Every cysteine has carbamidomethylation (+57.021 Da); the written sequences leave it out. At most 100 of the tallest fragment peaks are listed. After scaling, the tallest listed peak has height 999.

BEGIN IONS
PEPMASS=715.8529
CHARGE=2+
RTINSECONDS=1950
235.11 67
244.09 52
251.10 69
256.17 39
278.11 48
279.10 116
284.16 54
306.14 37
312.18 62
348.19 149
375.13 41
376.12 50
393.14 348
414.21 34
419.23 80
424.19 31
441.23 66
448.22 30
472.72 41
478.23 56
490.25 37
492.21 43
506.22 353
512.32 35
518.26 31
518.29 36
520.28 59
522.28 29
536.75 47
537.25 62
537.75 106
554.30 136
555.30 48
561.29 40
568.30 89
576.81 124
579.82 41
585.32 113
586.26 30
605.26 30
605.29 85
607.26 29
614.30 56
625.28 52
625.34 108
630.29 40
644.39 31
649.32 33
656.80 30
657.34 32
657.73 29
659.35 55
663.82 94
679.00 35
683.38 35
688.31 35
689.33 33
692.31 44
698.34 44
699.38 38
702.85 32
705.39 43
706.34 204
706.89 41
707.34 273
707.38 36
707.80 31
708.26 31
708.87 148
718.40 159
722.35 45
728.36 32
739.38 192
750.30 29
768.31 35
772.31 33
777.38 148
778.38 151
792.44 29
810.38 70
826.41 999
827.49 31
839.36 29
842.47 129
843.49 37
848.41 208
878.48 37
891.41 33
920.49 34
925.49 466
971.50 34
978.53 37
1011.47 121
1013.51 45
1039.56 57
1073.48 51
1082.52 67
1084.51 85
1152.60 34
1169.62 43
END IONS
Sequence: DYNLVSNAIEHR (prob. 0.99)
Mods: none; Molecular formula: C61H95N19O21; Precursor mass error: -2.6 ppm; Neutral mass: 1429.691 Da
Explained peaks: 826.41 -> y7, 925.49 -> y8, 506.22 -> b4, 393.14 -> b3, 707.34 -> parent-NH3^2, 739.38 -> y6, 554.30 -> y4, 576.81 -> y10^2, 279.10 -> b2, 625.34 -> y5, 568.30 -> y10-NH3^2, 605.29 -> b5, 251.10 -> a2, 441.23 -> y3, 312.18 -> y2, 478.23 -> a4, 376.12 -> b3-NH3, 278.11 -> internal YN, 722.35 -> y6-NH3, 692.31 -> b6, 375.13 -> b3-H2O, 1152.60 -> y10, 649.32 -> y11-H2O^2, 424.19 -> y3-NH3

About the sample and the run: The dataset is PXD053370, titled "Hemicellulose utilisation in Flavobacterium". Organism: Flavobacterium sp. F52. The sample: strain: DSM2064 (UW101); material: whole cells; medium: minimal A medium with xyloglucan. Cleavage enzyme: trypsin. The mass spectrometer used for acquisition was Orbitrap Fusion.